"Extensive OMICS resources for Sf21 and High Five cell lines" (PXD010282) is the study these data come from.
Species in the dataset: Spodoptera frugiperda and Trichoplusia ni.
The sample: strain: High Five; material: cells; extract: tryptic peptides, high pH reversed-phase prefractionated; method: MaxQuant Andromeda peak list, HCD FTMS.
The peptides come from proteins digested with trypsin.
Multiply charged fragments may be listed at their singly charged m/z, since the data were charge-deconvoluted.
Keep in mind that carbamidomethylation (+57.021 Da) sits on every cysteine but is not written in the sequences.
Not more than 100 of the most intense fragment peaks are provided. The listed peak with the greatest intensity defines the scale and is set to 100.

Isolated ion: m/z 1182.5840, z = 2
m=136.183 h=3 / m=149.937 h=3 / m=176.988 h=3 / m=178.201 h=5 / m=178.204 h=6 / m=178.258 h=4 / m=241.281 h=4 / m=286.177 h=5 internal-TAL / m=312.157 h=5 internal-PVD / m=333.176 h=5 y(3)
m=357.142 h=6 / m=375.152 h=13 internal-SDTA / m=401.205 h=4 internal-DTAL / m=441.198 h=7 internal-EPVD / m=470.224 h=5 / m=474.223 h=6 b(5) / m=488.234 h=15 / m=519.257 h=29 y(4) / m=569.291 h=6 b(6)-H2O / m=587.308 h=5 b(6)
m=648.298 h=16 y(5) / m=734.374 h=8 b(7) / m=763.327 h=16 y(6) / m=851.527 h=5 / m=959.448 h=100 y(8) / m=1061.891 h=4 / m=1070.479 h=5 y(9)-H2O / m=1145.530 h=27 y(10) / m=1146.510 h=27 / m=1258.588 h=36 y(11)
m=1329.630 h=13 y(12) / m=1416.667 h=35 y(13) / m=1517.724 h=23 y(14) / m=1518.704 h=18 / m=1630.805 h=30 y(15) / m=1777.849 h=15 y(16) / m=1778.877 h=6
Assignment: VSDTALFITSALGEPVDEWGEK
Assignment confidence: 99%
Other candidates: none
Theoretical neutral mass: 2363.1533 Da
Mass error: +0.1 ppm
Explained intensity: 78%
Cleavages seen: 13 of 21
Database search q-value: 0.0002
Stretches of unproven order: V1-A5, G13-E14, P15-V16, G20-K22